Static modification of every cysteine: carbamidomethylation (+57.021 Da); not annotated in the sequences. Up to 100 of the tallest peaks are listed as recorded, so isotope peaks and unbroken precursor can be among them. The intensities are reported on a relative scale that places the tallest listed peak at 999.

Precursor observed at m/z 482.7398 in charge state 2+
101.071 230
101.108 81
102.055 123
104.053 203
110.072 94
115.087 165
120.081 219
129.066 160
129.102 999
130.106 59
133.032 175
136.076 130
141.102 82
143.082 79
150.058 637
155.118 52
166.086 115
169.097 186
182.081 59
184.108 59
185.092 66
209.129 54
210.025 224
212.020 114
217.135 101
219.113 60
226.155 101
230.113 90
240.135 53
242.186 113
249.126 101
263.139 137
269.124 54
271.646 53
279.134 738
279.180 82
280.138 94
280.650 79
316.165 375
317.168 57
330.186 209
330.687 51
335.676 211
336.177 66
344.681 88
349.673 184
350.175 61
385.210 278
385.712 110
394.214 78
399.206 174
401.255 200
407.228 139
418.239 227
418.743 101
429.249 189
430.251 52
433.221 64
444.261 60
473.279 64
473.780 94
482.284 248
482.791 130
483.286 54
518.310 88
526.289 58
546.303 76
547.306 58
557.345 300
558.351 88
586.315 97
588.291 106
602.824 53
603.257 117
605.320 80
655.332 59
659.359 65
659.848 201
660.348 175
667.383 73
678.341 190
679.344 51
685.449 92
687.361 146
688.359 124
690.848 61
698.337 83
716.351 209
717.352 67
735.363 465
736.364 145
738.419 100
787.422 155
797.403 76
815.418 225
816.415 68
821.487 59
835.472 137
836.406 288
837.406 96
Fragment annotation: 101.071 (a2) | 104.053 (imm(M)) | 129.066 (b2) | 150.058 (y1) | 230.113 (b3) | 249.126 (y2) | 269.124 (b4-H2O) | 349.673 (b7-H2O 2+) | 350.175 (b7-H2O 2+ M+1) | 399.206 (b8-H2O 2+) | 518.310 (y4) | 678.341 (y5) | 679.344 (y5 M+1) | 688.359 (a7) | 698.337 (b7-H2O) | 716.351 (b7) | 717.352 (b7 M+1) | 735.363 (y6) | 736.364 (y6 M+1) | 787.422 (a8) | 797.403 (b8-H2O) | 815.418 (b8) | 816.415 (b8 M+1) | 836.406 (y7) | 837.406 (y7 M+1)
Match: GATGCRLVM
Assignment confidence: 99%
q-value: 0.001 | Source protein: Trifunctional enzyme subunit beta, mitochondrial (HADHB, P55084) | Taxon: Homo sapiens | Observed mass: 963.465 Da | Termini: one end was not made by the enzyme | Stretches of unproven order: G1-A2, R6-L7

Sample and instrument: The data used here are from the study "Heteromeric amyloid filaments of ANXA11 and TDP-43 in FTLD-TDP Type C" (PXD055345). The sample derives from Homo sapiens. Experimental condition: material: prefrontal cortex, sarkosyl-insoluble filament extract; clinical group: FTLD-TDP type C; extract: sarkosyl-insoluble, chymotrypsin digest; fraction: 2. Proteolytic enzyme: chymotrypsin. The fragmentation method was HCD, and the measurements were made on Q Exactive Plus.